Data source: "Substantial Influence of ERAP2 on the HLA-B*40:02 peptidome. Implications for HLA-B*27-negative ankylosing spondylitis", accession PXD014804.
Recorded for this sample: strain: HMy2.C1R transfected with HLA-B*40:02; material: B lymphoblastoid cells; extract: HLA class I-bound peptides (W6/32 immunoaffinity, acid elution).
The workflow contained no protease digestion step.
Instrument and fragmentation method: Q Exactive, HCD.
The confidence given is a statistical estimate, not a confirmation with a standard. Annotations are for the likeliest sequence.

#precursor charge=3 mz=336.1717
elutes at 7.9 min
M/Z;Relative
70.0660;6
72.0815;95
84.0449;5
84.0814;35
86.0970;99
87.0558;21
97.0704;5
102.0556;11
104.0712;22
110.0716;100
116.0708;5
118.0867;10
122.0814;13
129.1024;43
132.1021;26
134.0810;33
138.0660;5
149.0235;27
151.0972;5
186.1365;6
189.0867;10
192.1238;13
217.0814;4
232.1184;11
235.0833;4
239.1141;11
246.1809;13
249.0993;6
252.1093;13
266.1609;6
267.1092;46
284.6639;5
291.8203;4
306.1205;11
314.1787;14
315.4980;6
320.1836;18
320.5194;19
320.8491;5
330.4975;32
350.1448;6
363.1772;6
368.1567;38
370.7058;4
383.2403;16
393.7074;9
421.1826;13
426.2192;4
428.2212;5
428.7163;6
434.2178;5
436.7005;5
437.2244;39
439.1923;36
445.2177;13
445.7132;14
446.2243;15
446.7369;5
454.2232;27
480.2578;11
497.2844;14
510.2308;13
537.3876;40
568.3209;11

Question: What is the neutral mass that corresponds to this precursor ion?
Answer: Computed: 1005.493 Da. Method: (m/z − 1.00728) × 3.

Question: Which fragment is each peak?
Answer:
| m/z | ion |
|---|---|
| 110.0716 | immonium H |
| 72.0815 | immonium V |
| 267.1092 | b2 |
| 368.1567 | b3 |
| 439.1923 | b4 |
| 84.0814 | immonium K-NH3 |
| 330.4975 | p-NH3^3 |
| 87.0558 | immonium N |
| 320.1836 | y6^2 |
| 383.2403 | y3 |
| 497.2844 | y4 |
| 246.1809 | y2 |
| 421.1826 | b4-H2O |
| 252.1093 | int(NH) |
| 510.2308 | b5 |
| 192.1238 | y3^2 |
| 445.2177 | b8^2 |
| 480.2578 | y4-NH3 |
| 568.3209 | y5 |
| 102.0556 | immonium E |
| 239.1141 | a2 |
| 118.0867 | y1 |
| 266.1609 | int(HK) |
| 249.0993 | b2-H2O |
| 350.1448 | b3-H2O |
| 84.0449 | immonium E-H2O |
| 436.7005 | b8-NH3^2 |
| 284.6639 | y5^2 |
| 426.2192 | y8-H2O^2 |
| 370.7058 | y7^2 |

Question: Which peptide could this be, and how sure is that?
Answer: HETAANHKV, 90%

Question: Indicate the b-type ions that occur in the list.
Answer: b2, b3, b4, b5 and b8.

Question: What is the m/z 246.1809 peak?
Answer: m/z: 246.1809 | Ion: y2 | Description: the last 2 residues (KV), charge 1+

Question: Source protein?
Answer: Dual E2 ubiquitin-conjugating enzyme/E3 ubiquitin-protein ligase BIRC6 (BIRC6, Q9NR09), residues 205 to 213.